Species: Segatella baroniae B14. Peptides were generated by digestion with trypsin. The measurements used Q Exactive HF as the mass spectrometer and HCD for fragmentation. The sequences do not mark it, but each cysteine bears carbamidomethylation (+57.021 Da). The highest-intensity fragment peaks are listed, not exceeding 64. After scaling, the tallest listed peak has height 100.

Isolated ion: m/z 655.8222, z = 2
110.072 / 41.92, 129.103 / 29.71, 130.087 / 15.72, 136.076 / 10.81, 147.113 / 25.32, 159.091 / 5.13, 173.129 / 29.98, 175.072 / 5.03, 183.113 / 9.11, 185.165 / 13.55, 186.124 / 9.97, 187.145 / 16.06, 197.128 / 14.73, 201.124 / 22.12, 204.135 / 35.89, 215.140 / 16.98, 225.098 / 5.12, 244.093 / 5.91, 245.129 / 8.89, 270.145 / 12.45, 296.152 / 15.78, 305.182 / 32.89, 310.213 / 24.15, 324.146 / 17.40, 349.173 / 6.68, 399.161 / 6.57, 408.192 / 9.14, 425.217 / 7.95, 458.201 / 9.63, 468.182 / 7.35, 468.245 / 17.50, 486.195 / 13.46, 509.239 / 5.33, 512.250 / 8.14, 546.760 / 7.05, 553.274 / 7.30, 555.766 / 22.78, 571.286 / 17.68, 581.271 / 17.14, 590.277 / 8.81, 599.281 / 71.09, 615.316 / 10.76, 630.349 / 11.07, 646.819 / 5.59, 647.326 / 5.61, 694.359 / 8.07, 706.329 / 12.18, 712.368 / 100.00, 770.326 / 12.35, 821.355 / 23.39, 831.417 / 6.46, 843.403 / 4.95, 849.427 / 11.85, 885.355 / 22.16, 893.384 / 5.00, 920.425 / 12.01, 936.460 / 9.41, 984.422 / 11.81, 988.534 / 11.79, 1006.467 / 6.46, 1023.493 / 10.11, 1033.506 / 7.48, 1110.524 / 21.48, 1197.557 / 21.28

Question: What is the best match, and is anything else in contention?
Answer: ISSSSHPFYTGK (prob. 99%)

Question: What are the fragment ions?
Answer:
- 110.07: immonium H
- 129.10: y1-H2O
- 130.09: y1-NH3
- 136.08: immonium Y
- 147.11: y1
- 173.13: a2
- 175.07: internal SS
- 183.11: b2-H2O
- 186.12: y2-H2O
- 201.12: b2
- 204.14: y2
- 225.10: internal SH
- 245.13: internal PF
- 270.15: b3-H2O
- 305.18: y3
- 399.16: internal SSSH
- 408.19: internal PFY
- 425.22: y7^2+
- 468.25: y4
- 509.24: internal PFYT
- 512.25: y9^2+
- 546.76: y10-H2O^2+
- 555.77: y10^2+
- 571.29: a6
- 581.27: b6-H2O
- 590.28: y11-H2O^2+
- 599.28: b6
- 615.32: y5
- 646.82: parent-H2O^2+
- 647.33: parent-H2O^2+ isotope
- 694.36: y6-H2O
- 712.37: y6
- 831.42: y7-H2O
- 843.40: b8
- 849.43: y7
- 936.46: y8
- 1006.47: b9
- 1023.49: y9
- 1110.52: y10
- 1197.56: y11

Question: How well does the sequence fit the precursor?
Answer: The deviation from the calculated m/z of 655.8224 is -0.3 ppm.

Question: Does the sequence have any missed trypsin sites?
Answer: None were missed.

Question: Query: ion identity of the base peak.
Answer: The ion observed at m/z 712.368 is y6. It represents the last 6 residues (PFYTGK), charge 1+.